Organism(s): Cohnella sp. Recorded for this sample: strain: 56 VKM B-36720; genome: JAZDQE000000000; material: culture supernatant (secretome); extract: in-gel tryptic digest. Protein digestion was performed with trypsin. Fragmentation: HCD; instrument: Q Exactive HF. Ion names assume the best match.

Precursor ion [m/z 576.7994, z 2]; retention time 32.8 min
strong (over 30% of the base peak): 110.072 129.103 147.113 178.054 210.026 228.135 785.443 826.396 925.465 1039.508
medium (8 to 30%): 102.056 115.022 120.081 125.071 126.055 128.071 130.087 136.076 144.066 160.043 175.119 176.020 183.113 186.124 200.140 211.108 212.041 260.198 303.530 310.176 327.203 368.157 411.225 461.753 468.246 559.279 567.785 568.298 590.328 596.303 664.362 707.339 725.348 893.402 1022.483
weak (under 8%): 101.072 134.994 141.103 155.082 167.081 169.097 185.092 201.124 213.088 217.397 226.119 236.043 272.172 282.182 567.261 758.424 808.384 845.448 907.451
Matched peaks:
147.11 → y1
310.18 → y2
411.23 → y3
468.25 → y4
596.30 → y5
725.35 → y6
826.40 → y7
925.47 → y8
1039.51 → y9
228.14 → b2
327.20 → b3
129.10 → y1-H2O
130.09 → y1-NH3
707.34 → y6-H2O
808.38 → y7-H2O
907.45 → y8-H2O
1022.48 → y9-NH3
211.11 → b2-NH3
200.14 → a2
183.11 → internal VT-H2O
201.12 → internal VT
101.07 → immonium Q
102.06 → immonium E
136.08 → immonium Y
Candidates:
#1 INVTEQGTYK (firm)
Modified residues: none; Chemical formula: C50H81N13O18; Error: +1.7 ppm; Matched intensity: 52%; Cleavages seen: 9 of 9; Residues whose order the peaks leave open: none